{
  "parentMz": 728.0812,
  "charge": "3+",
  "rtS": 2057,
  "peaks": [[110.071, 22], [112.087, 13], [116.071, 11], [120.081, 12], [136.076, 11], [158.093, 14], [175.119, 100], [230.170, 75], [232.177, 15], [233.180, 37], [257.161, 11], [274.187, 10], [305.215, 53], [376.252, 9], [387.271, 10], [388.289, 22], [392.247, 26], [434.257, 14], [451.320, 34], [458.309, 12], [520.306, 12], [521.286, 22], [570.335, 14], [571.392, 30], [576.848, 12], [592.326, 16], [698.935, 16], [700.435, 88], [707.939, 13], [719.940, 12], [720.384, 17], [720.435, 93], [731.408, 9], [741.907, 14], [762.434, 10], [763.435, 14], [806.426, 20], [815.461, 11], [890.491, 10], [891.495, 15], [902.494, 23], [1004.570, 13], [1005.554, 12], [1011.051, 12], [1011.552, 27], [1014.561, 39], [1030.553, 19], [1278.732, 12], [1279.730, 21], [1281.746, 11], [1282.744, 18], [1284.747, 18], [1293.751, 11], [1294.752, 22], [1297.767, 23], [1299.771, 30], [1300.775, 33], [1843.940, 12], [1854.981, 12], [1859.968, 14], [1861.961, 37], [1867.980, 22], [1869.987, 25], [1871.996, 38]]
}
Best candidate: [TMTpro]-SEAQK[TMTpro]QSDELALVR, 0.99
Modified residues: a TMTpro tag on the N-terminus and a TMTpro tag on K5; Mass error: -1.5 ppm; Cleavages seen: 13 of 13; Protein: Ribosome-binding protein 1 (RRBP1, Q9P2E9); Species: Homo sapiens; Measured neutral mass: 2181.222 Da; Residues whose order the peaks leave open: none
Fragment assignments: 112.087 is immonium R-NH3, 158.093 is y1-NH3, 175.119 is y1, 257.161 is y2-NH3, 274.187 is y2, 305.215 is tag ion, 387.271 is y3, 392.247 is b1, 458.309 is y4, 521.286 is b2, 571.392 is y5, 576.848 is b5 2+, 592.326 is b3, 700.435 is y6, 720.384 is b4, 741.907 is b8 2+, 806.426 is b9 2+, 815.461 is y7, 902.494 is y8, 1004.570 is b13 2+, 1030.553 is y9

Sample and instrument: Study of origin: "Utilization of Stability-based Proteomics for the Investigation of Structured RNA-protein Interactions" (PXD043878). Derived from Homo sapiens. LNCaP nuclear lysates treated with RNA ligands; SPROX, TPP or triple helix pulldown; iFASP digestion, TMT 16-plex labelling, offline C18 cleanup; LC-MS/MS on Orbitrap Exploris 480. Experimental condition: strain: LNCaP; material: nuclear lysate. Proteolysis was carried out with trypsin. MS/MS on Orbitrap Exploris 480, fragmentation by HCD.